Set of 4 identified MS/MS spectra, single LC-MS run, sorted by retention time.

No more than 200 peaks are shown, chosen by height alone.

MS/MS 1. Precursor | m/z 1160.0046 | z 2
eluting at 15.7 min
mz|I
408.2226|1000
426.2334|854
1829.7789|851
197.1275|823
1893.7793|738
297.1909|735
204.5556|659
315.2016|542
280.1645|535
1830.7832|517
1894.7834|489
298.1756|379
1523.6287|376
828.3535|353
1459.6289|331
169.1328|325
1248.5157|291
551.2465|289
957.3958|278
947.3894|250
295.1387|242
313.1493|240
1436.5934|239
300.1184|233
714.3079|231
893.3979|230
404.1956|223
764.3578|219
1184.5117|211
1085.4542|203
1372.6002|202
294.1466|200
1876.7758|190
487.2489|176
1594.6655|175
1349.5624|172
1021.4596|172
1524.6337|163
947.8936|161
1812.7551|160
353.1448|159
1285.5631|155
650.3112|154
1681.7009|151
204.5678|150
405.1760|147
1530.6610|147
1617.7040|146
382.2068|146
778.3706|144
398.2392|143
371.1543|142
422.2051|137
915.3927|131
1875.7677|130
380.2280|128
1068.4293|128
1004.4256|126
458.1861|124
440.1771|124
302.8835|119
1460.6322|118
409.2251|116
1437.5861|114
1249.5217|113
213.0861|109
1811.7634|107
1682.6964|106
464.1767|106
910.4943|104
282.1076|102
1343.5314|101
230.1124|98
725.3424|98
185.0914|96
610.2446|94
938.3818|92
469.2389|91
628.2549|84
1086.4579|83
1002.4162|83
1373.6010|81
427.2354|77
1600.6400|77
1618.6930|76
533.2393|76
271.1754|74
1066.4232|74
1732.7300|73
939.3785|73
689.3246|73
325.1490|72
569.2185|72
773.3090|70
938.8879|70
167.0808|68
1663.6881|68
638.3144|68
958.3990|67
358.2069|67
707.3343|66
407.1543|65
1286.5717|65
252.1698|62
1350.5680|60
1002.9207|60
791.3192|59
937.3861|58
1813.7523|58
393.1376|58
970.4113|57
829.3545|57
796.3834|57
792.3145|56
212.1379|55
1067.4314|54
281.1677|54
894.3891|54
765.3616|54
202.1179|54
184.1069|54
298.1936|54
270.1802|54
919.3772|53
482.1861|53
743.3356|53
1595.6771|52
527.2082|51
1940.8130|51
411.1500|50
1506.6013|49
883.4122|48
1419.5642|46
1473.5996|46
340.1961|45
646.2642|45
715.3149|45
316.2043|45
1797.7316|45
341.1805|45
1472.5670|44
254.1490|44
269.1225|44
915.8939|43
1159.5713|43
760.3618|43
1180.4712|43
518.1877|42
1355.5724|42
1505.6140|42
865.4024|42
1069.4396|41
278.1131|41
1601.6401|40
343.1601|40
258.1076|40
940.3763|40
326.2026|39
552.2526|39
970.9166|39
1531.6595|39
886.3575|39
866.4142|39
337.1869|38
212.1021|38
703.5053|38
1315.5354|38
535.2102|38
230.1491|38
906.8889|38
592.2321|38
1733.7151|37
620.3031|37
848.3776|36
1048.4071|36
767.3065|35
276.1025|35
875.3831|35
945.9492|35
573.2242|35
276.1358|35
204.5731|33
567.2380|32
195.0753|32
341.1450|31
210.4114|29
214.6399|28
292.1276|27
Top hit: (+26)-LGTQPDSASSTYQENYEQM(ox)K
Posterior probability: 90%
Alternative assignments: nothing close
Bonds covered: 16 of 19
From protein: Methylcrotonoyl-CoA carboxylase beta chain, mitochondrial (Mccc2, Q3ULD5)
Peak identities: 294.15 [y2] | 422.21 [y3] | 551.25 [y4] | 714.31 [y5] | 828.35 [y6] | 957.40 [y7] | 1085.45 [y8] | 1248.52 [y9] | 1349.56 [y10] | 1436.59 [y11] | 1523.63 [y12] | 1594.67 [y13] | 1681.70 [y14] | 1893.78 [y16] | 947.39 [y16++] | 197.13 [b2] | 298.18 [b3] | 426.23 [b4] | 638.31 [b6] | 725.34 [b7] | 796.38 [b8] | 883.41 [b9] | 230.15 [y2-CH4SO] | 276.14 [y2-H2O] | 358.21 [y3-CH4SO] | 404.20 [y3-H2O] | 405.18 [y3-NH3] | 487.25 [y4-CH4SO] | 533.24 [y4-H2O] | 650.31 [y5-CH4SO] | 764.36 [y6-CH4SO] | 893.40 [y7-CH4SO] | 1021.46 [y8-CH4SO] | 1068.43 [y8-NH3] | 1184.51 [y9-CH4SO] | 1285.56 [y10-CH4SO] | 1372.60 [y11-CH4SO] | 1419.56 [y11-NH3] | 1459.63 [y12-CH4SO] | 1505.61 [y12-H2O] | 1506.60 [y12-NH3] | 1530.66 [y13-CH4SO] | 1617.70 [y14-CH4SO] | 1663.69 [y14-H2O] | 1732.73 [y15-CH4SO] | 1829.78 [y16-CH4SO] | 1875.77 [y16-H2O] | 915.39 [y16-CH4SO++] | 938.38 [y16-H2O++] | 1002.42 [y17-H2O++] | 280.16 [b3-H2O] | 408.22 [b4-H2O] | 620.30 [b6-H2O] | 707.33 [b7-H2O] | 778.37 [b8-H2O] | 865.40 [b9-H2O] | 169.13 [a2] | 270.18 [a3] | 398.24 [a4] | 185.09 [int PD-CO] | 202.12 [int TQ-CO] | 212.10 [int TQ-H2O] | 213.09 [int PD] | 230.11 [int TQ] | 258.11 [int QE] | 276.10 [int QM(ox)] | 278.11 [int NY] | 282.11 [int PDS-H2O] | 292.13 [int YQ] | 300.12 [int PDS] | 341.15 [int QPD] | 371.15 [int PDSA] | 407.15 [int ENY] | 458.19 [int PDSAS] | 535.21 [int YQEN] | 281.17 [b3-H2O isotope] | 409.23 [b4-H2O isotope] | 427.24 [b4 isotope] | 552.25 [y4 isotope] | 715.31 [y5 isotope] | 765.36 [y6-CH4SO isotope] | 829.35 [y6 isotope] | 915.89 [y16-CH4SO++ isotope] | 938.89 [y16-H2O++ isotope] | 947.89 [y16++ isotope] | 958.40 [y7 isotope] | 1002.92 [y17-H2O++ isotope] | 1069.44 [y8-NH3 isotope] | 1086.46 [y8 isotope] | 1249.52 [y9 isotope] | 1286.57 [y10-CH4SO isotope] | 1350.57 [y10 isotope] | 1373.60 [y11-CH4SO isotope] | 1437.59 [y11 isotope] | 1460.63 [y12-CH4SO isotope] | 1524.63 [y12 isotope] | 1531.66 [y13-CH4SO isotope] | 1595.68 [y13 isotope] | 1682.70 [y14 isotope] | 1830.78 [y16-CH4SO isotope] | 1876.78 [y16-H2O isotope] | 1894.78 [y16 isotope]

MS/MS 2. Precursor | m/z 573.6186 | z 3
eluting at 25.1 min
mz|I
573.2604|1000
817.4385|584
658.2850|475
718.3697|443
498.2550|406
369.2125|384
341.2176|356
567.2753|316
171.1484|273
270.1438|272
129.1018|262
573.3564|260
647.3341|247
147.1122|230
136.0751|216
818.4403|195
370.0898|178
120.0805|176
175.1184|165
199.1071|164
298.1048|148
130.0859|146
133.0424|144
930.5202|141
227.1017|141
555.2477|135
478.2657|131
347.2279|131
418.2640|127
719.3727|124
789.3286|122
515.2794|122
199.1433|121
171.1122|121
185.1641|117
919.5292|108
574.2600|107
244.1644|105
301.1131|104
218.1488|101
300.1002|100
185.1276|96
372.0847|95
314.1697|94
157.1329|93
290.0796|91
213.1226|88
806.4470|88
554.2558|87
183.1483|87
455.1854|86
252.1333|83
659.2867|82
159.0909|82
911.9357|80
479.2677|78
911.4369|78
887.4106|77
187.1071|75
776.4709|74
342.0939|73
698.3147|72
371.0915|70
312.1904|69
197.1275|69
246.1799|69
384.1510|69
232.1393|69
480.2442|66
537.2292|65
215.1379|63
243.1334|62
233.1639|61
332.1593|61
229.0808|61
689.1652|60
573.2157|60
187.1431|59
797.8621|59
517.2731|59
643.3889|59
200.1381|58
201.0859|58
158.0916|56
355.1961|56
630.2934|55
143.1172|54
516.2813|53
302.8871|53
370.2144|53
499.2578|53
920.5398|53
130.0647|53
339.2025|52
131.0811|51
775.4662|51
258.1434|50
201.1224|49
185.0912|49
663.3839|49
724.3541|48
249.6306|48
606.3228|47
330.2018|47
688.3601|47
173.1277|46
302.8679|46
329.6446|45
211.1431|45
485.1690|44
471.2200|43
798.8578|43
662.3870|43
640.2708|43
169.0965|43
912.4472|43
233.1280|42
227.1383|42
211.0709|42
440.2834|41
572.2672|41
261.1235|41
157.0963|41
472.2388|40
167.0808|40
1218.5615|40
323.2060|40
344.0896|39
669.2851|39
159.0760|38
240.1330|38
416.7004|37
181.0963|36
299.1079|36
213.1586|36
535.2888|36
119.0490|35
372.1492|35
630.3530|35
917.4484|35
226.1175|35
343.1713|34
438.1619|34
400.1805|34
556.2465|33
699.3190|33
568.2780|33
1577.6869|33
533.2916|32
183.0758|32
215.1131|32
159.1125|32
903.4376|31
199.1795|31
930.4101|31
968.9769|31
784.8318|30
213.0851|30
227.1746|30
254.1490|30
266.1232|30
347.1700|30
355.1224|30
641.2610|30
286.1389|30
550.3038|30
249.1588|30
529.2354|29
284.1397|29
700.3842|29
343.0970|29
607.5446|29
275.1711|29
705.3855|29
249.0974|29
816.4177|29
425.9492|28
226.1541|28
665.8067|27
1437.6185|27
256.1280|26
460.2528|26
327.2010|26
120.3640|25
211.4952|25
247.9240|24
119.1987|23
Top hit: (+26)-VSGVEC(cam)MIVANDATVK
Posterior probability: 85%
Alternative assignments: nothing close
Bonds covered: 14 of 15
From protein: Methylcrotonoyl-CoA carboxylase beta chain, mitochondrial (Mccc2, Q3ULD5)
Peak identities: 147.11 [y1] | 246.18 [y2] | 347.23 [y3] | 418.26 [y4] | 533.29 [y5] | 647.33 [y6] | 718.37 [y7] | 817.44 [y8] | 930.52 [y9] | 213.12 [b2] | 270.14 [b3] | 369.21 [b4] | 498.26 [b5] | 658.29 [b6] | 789.33 [b7] | 129.10 [y1-H2O] | 130.09 [y1-NH3] | 330.20 [y3-NH3] | 201.12 [y4-NH3++] | 515.28 [y5-H2O] | 258.14 [y5-H2O++] | 252.13 [b3-H2O] | 480.24 [b5-H2O] | 640.27 [b6-H2O] | 185.13 [a2] | 341.22 [a4] | 630.29 [a6] | 286.14 [int GVE] | 301.11 [int AND] | 372.15 [int ANDA] | 400.18 [int VAND] | 133.04 [imm C(cam)] | 370.21 [b4 isotope] | 499.26 [b5 isotope] | 516.28 [y5-H2O isotope] | 659.29 [b6 isotope] | 719.37 [y7 isotope] | 818.44 [y8 isotope]

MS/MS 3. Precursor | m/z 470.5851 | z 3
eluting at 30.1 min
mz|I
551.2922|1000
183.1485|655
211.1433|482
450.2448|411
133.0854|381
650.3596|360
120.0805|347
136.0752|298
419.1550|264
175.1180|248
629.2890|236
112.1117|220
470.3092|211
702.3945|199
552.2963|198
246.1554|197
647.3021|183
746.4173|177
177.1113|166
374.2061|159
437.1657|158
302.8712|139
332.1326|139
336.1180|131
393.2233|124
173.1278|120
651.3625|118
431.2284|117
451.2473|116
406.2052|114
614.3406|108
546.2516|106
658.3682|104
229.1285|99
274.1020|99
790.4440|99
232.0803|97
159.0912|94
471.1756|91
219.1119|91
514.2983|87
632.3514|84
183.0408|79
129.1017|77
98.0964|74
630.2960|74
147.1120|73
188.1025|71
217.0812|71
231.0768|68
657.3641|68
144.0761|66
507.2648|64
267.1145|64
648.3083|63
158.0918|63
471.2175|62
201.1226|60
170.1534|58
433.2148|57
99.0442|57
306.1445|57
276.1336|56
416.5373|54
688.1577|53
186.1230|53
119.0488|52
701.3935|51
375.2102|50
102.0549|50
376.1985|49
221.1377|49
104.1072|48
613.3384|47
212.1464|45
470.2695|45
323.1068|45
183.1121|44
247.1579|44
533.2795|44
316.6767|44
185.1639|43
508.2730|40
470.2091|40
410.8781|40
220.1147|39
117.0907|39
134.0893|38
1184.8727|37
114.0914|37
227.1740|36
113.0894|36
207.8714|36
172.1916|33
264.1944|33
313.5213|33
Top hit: (+26)-ALYGDTLVTGFAR
Posterior probability: 90%
Alternative assignments: nothing close
Bonds covered: 11 of 12
From protein: Methylcrotonoyl-CoA carboxylase beta chain, mitochondrial (Mccc2, Q3ULD5)
Peak identities: 175.12 [y1] | 246.16 [y2] | 393.22 [y3] | 450.24 [y4] | 551.29 [y5] | 650.36 [y6] | 211.14 [b2] | 374.21 [b3] | 431.23 [b4] | 546.25 [b5] | 647.30 [b6] | 158.09 [y1-NH3] | 229.13 [y2-NH3] | 375.21 [y3-H2O] | 376.20 [y3-NH3] | 433.21 [y4-NH3] | 533.28 [y5-H2O] | 632.35 [y6-H2O] | 316.68 [y6-H2O++] | 746.42 [y7-NH3] | 629.29 [b6-H2O] | 183.15 [a2] | 173.13 [int VT-CO] | 183.11 [int VT-H2O] | 201.12 [int VT] | 217.08 [int DT] | 219.11 [int FA] | 274.10 [int GDT] | 276.13 [int GFA] | 306.14 [int TGF] | 336.12 [int YGD] | 437.17 [int YGDT] | 120.08 [imm F] | 136.08 [imm Y] | 212.15 [b2 isotope] | 247.16 [y2 isotope] | 451.25 [y4 isotope] | 552.30 [y5 isotope] | 630.30 [b6-H2O isotope] | 648.31 [b6 isotope] | 651.36 [y6 isotope]

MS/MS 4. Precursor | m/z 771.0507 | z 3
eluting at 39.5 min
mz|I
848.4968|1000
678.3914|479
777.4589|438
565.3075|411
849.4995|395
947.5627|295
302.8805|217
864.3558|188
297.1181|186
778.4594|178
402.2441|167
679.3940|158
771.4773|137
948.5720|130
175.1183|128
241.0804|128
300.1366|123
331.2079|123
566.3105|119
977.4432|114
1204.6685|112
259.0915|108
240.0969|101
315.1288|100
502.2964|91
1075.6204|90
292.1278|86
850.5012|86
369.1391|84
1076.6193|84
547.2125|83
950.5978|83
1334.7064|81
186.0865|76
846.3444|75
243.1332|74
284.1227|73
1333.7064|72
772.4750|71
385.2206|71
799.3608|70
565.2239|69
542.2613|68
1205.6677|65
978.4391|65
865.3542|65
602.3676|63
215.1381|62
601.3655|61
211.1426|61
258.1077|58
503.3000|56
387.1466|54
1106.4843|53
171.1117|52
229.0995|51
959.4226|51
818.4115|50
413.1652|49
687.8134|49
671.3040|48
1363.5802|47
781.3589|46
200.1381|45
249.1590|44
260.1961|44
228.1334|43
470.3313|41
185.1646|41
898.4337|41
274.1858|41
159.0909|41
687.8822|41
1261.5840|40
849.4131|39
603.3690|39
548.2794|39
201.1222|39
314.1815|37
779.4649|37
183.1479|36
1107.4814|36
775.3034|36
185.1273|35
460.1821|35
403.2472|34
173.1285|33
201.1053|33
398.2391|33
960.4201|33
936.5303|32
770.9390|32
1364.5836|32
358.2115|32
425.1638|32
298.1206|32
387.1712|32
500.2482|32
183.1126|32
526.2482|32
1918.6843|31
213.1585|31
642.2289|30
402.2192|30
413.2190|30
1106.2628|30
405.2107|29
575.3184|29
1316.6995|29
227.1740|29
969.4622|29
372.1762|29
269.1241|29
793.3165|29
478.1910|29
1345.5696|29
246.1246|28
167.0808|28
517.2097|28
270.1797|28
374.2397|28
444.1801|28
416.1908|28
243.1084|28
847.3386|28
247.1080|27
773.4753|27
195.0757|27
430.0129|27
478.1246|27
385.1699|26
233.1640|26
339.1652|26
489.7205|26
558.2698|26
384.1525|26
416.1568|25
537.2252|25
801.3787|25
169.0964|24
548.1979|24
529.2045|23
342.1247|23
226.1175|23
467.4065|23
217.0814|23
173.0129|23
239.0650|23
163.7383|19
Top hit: QGQ(deam)YSPMAIEEQVAVIYAGVR isolated at M+1
Posterior probability: 90%
Alternative assignments: nothing close
Bonds covered: 18 of 20
From protein: ATP synthase F(1) complex subunit alpha, mitochondrial (Atp5f1a, Q03265)
Peak identities: 175.12 [y1] | 274.19 [y2] | 331.21 [y3] | 402.24 [y4] | 565.31 [y5] | 678.39 [y6] | 777.46 [y7] | 848.50 [y8] | 947.56 [y9] | 1075.62 [y10] | 1204.67 [y11] | 1333.71 [y12] | 186.09 [b2] | 315.13 [b3] | 478.19 [b4] | 565.22 [b5] | 793.32 [b7] | 864.36 [b8] | 977.44 [b9] | 1106.48 [b10] | 1363.58 [b12] | 314.18 [y3-NH3] | 385.22 [y4-NH3] | 548.28 [y5-NH3] | 297.12 [b3-H2O] | 460.18 [b4-H2O] | 547.21 [b5-H2O] | 548.20 [b5-NH3] | 775.30 [b7-H2O] | 846.34 [b8-H2O] | 959.42 [b9-H2O] | 1345.57 [b12-H2O] | 537.23 [a5] | 171.11 [int VA] | 185.13 [int AI] | 185.16 [int VI-CO] | 200.14 [int QV-CO] | 201.11 [int PM-CO] | 213.16 [int VI] | 215.14 [int IE-CO] | 228.13 [int QV] | 229.10 [int PM] | 240.10 [int EQ-H2O] | 241.08 [int EE-H2O] | 243.13 [int IE] | 258.11 [int EQ] | 259.09 [int EE] | 270.18 [int VAV] | 292.13 [int YAG] | 300.14 [int PMA] | 369.14 [int EEQ-H2O] | 372.18 [int IEE] | 387.15 [int EEQ] | 387.17 [int SPMA] | 398.24 [int QVAV] | 405.21 [int IYAG] | 413.22 [int PMAI] | 542.26 [int PMAIE] | 671.30 [int PMAIEE] | 298.12 [b3-H2O isotope] | 403.25 [y4 isotope] | 566.31 [y5 isotope] | 679.39 [y6 isotope] | 778.46 [y7 isotope] | 779.46 [y7 2nd isotope] | 849.50 [y8 isotope] | 850.50 [y8 2nd isotope] | 865.35 [b8 isotope] | 948.57 [y9 isotope] | 960.42 [b9-H2O isotope] | 978.44 [b9 isotope] | 1076.62 [y10 isotope] | 1107.48 [b10 isotope] | 1205.67 [y11 isotope] | 1334.71 [y12 isotope] | 1364.58 [b12 isotope]

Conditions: The sample comes from Mus musculus. Recorded for this sample: genotype: wild type; treatment: anti-MCCA antibody pull-down. Digestion protease: trypsin. How were the spectra acquired? On Q Exactive, using HCD.